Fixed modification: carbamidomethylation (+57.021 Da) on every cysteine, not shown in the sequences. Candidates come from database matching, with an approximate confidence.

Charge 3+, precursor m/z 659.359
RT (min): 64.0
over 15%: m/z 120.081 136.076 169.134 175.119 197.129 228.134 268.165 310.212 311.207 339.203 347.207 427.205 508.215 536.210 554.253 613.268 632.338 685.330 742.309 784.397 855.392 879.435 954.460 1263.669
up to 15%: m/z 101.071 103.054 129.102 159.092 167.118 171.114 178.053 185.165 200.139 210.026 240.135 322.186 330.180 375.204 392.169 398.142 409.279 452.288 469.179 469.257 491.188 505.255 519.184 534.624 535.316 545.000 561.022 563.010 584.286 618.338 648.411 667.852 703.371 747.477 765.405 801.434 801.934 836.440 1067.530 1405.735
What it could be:
1. GGLFPVAAPVLVIEADHDR, 0.99
Calculated monoisotopic mass: 1975.0527 Da
Matched intensity: 64%
Protein match: Deoxynucleoside kinase domain-containing protein (TK2, A0ABI7W428)
Residues: 282-300
Peak labels:
120.08 → F immonium
228.13 → b3
169.13 → PV-28 internal
268.17 → PVA internal
1263.67 → y11
197.13 → PV internal
339.20 → PVAA internal
632.34 → y11^2
175.12 → y1
954.46 → y8
855.39 → y7
742.31 → y6
427.21 → y3
347.21 → a4
613.27 → y5
310.21 → PVL internal
703.37 → y13^2
1067.53 → y9
200.14 → a3
801.93 → y15^2 isotope
801.43 → y15^2
1405.74 → y13
409.28 → PVLV internal
667.85 → y12^2
375.20 → b4
171.11 → GL internal
240.14 → AAP internal

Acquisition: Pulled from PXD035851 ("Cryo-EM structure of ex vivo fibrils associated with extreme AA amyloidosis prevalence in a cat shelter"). This sample is of Felis catus origin. Recorded for this sample: strain: domestic short hair; material: kidney; health: AA amyloidosis with renal failure; setting: animal shelter. The digesting enzyme was trypsin. Instrument: Q Exactive (fragmentation by HCD).